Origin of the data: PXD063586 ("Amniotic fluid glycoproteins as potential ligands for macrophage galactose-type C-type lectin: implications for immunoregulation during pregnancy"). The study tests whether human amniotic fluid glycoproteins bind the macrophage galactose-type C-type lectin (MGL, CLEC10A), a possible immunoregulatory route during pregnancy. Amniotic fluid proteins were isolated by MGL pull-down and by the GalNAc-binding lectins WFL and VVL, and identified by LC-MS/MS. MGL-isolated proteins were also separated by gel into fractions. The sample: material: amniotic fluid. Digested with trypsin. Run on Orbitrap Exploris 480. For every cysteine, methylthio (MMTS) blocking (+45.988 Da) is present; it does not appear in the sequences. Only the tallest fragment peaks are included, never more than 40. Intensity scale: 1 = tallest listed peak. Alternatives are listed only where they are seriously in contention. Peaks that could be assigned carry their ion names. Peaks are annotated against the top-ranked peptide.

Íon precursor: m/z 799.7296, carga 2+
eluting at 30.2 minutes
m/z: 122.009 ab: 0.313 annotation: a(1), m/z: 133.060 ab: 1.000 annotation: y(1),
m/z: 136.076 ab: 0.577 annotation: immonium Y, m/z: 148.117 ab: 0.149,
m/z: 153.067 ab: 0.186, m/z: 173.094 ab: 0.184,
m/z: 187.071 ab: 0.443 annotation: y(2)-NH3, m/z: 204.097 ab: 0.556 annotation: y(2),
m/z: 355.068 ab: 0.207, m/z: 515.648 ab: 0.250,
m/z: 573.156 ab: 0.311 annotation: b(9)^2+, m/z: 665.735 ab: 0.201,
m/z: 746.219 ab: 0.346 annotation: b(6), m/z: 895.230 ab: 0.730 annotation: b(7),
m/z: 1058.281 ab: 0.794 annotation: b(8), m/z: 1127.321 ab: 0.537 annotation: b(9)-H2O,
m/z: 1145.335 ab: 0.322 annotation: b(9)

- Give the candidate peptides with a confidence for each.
  CDQHTDCYSCTAN (99%)

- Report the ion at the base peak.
  That peak, m/z 133.060, is y(1): the last residue (N), charge 1+.

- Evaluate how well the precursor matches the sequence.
  A theoretical m/z of 799.7290 puts the error at +0.8 ppm.

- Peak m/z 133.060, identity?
  The signal at m/z 133.060 corresponds to y(1), namely the last residue (N), charge 1+.